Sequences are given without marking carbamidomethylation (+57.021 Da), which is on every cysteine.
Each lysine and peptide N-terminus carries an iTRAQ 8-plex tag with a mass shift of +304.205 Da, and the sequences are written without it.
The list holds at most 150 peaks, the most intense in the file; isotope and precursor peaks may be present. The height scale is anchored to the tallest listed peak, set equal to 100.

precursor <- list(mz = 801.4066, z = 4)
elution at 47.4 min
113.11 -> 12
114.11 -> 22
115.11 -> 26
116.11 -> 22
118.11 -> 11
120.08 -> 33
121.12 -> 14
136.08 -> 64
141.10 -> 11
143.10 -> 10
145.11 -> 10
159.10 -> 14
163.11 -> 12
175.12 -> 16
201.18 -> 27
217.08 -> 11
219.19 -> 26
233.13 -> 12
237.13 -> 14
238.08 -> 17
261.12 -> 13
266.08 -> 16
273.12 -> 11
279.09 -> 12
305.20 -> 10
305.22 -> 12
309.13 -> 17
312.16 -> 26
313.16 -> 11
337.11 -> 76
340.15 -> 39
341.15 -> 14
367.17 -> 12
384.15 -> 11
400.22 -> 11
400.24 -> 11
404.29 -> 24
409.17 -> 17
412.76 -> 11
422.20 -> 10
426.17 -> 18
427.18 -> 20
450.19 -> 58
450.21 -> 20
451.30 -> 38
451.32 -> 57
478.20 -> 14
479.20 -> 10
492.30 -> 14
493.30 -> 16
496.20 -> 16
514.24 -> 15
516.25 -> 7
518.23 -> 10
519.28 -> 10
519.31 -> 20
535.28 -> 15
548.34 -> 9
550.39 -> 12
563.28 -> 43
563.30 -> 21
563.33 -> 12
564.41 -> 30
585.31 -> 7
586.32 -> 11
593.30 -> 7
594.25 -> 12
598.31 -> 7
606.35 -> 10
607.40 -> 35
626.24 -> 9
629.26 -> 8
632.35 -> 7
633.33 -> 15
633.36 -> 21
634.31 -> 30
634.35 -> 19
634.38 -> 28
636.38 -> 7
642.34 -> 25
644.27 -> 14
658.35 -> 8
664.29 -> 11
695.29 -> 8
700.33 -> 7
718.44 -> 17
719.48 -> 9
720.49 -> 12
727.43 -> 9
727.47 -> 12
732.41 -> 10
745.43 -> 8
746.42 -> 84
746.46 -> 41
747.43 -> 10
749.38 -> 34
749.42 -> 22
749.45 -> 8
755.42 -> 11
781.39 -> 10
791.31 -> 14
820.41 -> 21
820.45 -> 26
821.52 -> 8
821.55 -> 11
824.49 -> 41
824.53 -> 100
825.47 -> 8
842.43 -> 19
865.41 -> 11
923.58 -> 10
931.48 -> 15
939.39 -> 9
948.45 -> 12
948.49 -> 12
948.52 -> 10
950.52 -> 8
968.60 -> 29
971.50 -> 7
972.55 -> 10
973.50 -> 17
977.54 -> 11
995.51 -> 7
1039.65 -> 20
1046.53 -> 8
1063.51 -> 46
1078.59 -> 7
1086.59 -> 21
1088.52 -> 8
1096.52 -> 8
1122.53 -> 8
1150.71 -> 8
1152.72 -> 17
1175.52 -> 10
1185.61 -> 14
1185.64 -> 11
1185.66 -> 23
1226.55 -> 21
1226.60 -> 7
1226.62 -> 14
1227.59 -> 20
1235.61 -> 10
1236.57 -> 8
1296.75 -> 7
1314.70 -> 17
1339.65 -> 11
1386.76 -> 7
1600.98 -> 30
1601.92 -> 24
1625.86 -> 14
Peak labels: y1 +K 451.32, y2 +L 564.41, y3 +Y 727.47, y4 +P 824.53, y4^2 412.76, y5 +V 923.58, b1 +V 404.29, b2 +D 519.31, b3 +N 633.36, b4 +L 746.42, b6 +PE 972.55, b7 +N 1086.59, b8 +V 1185.64, b9 +E 1314.70, b5-H2O 825.47, a4 718.44, int. PEN 341.15, Y immonium 136.08, whole tag 305.22, tag reporter 113.11, tag reporter 114.11, tag reporter 115.11, tag reporter 116.11, tag reporter 118.11, b4 iso1 747.43
Best match: VDNLPENVEATTDVTYDVVPYLK (prob. 0.99)
Mods: only the fixed ones
Molecular formula: C130[13C]14H228N32[15N]2O47
Monoisotopic mass: 3201.6906 Da
Cleavages seen: 13 of 22
Protein's organism: Arachis hypogaea

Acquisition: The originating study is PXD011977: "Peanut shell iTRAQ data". Sample organism: Arachis hypogaea. The sample: run type: fraction series; material: shell; extract: high-pH reversed-phase peptide fraction; itraq channels: mixed treatment conditions. Proteolysis: trypsin. The instrument in this experiment was TripleTOF 5600.